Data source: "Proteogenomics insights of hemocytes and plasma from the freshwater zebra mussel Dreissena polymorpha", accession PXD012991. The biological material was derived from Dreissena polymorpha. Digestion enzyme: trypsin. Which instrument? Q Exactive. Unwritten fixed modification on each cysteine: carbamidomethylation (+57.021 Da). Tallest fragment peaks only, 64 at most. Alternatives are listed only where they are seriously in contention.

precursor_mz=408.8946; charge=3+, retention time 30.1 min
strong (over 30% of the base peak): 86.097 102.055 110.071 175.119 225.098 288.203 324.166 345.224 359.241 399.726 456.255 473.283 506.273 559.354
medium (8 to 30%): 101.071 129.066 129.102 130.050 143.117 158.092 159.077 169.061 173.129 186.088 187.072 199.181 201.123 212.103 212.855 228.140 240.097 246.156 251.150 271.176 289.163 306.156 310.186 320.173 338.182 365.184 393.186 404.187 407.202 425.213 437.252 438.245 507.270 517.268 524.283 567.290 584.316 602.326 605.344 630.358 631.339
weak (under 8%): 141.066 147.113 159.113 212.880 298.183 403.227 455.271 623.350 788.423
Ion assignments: 175.119 is y1 +R | 288.203 is y2 +I | 345.224 is y3 +G | 473.283 is y4 +Q | 602.326 is y5 +E | 788.423 is y7 +SV | 324.166 is b3 +VSH | 437.252 is b4 +I | 524.283 is b5 +S | 623.350 is b6 +V | 158.092 is y1-NH3 | 271.176 is y2-NH3 | 455.271 is y4-H2O | 456.255 is y4-NH3 | 584.316 is y5-H2O | 306.156 is b3-H2O | 506.273 is b5-H2O | 605.344 is b6-H2O | 517.268 is b10-NH3 2+ | 159.113 is a2 | 173.129 is internal IS-CO | 186.088 is internal QG | 201.123 is internal IS | 225.098 is internal SH | 251.150 is internal HI | 320.173 is internal SHI-H2O | 338.182 is internal SHI | 425.213 is internal SHIS | 86.097 is immonium L/I | 101.071 is immonium Q | 102.055 is immonium E | 110.071 is immonium H
Potential peptides:
- VSHISVEQGIR | 99%
PTMs: none | Molecular formula: C52H89N17O17 | Mass error: -0.2 ppm | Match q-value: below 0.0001 | Order not shown by the fragments: V1-H3